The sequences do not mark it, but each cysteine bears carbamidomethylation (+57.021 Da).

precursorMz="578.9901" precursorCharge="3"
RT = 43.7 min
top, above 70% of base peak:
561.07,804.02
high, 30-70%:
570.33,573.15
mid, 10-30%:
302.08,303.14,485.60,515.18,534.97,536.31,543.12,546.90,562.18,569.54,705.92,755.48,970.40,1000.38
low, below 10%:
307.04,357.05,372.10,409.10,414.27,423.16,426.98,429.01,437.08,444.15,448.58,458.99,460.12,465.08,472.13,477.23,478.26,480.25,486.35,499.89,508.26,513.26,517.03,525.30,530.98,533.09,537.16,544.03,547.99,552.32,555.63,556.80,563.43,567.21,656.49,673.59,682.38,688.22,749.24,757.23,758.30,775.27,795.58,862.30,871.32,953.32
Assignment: no peptide assigned

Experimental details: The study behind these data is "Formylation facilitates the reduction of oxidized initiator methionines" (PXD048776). The analysed material came from Escherichia coli. Conditions of this sample: method: C18 nanoLC, Orbitrap Fusion Lumos, positive mode, DDA CID. enzyme=trypsin. Fragmented by CID. Fragments were measured at unit resolution, so match them within 0.5 m/z.